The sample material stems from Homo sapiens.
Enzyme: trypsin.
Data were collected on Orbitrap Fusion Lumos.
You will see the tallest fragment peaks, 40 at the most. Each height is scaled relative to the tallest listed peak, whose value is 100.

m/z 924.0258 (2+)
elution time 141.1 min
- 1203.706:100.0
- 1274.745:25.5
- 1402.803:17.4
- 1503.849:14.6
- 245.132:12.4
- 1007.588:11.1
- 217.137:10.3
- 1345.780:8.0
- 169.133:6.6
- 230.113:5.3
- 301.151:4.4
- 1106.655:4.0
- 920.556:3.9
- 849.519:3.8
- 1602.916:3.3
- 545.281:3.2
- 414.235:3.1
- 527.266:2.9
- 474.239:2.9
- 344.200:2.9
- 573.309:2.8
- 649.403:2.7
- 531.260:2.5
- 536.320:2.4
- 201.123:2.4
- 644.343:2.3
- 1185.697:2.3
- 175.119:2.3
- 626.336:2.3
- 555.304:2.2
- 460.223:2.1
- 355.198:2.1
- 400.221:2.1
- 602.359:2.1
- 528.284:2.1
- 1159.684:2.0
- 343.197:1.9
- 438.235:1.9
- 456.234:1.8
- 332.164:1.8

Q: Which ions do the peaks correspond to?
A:
y1 175.119
y4 536.320
y5 649.403
y7 849.519
y8 920.556
y9 1007.588
y10 1106.655
y11 1203.706
y11 2+ 602.359
y12 1274.745
y13 1345.780
y14 1402.803
y15 1503.849
y16 1602.916
b2 245.132
b3 344.200
b6 573.309
b7 644.343
y11-H2O 1185.697
b7-H2O 626.336
a2 217.137
internal VT 201.123
internal TGA 230.113
internal TGAA 301.151
internal MVT 332.164
internal APVS 355.198

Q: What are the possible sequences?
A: LMVTGAAPVSATVLTFLR (prob. 99%)

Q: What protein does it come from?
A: Long-chain-fatty-acid--CoA ligase 1 (ACSL1, P33121), residues 430 to 447.

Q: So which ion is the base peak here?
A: It is y11 at m/z 1203.706: the last 11 residues (PVSATVLTFLR), charge 1+.

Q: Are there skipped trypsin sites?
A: Zero missed sites.

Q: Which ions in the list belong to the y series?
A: y1, y4, y5, y7, y8, y9, y10, y11, y12, y13, y14, y15 and y16.